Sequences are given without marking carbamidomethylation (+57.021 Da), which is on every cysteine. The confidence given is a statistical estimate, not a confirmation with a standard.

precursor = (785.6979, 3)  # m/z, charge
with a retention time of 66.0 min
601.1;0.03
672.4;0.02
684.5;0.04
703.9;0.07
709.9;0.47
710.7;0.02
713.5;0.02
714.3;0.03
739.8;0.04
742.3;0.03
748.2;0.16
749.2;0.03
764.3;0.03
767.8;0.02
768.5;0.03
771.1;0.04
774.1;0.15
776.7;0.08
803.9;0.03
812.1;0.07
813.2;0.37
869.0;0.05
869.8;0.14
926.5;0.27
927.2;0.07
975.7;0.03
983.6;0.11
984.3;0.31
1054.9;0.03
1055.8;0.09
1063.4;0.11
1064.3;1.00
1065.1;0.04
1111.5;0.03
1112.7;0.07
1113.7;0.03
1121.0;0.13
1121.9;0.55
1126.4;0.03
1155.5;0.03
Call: IDCDNLEQYFMQQGGGPDK[+6.0201]K[+6.0201] (confidence 90%)
PTMs: a heavy SILAC label on K19 and a heavy SILAC label on K20 | Molecular formula: C87[13C]12H151N27O35S2 | Calculated monoisotopic mass: 2354.0710 Da | Error: +0.4 ppm | Explained intensity: 68% | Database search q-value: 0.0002 | Neutral mass: 2354.072 Da | Stretches of unproven order: D4-N5, E7-Q8, Y9-K20
Assigned peaks: {"y12^2": 684.5, "y14^2": 813.2, "y15^2": 869.8, "y17^2": 984.3, "y18^2": 1064.3, "y18^3": 709.9, "y19^2": 1121.9, "b6-17": 714.3, "y13^2 or y19^3": 748.2, "y9 or y16^2": 926.5}

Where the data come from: Organism(s): Mus musculus. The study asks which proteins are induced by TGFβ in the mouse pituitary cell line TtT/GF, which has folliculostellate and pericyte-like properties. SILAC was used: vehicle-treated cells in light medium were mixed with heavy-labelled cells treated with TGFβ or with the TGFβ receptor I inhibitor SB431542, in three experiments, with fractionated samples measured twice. The digesting enzyme was trypsin. Tandem mass spectra were obtained on LTQ Orbitrap. MS2 resolution: low (0.5 m/z tolerance).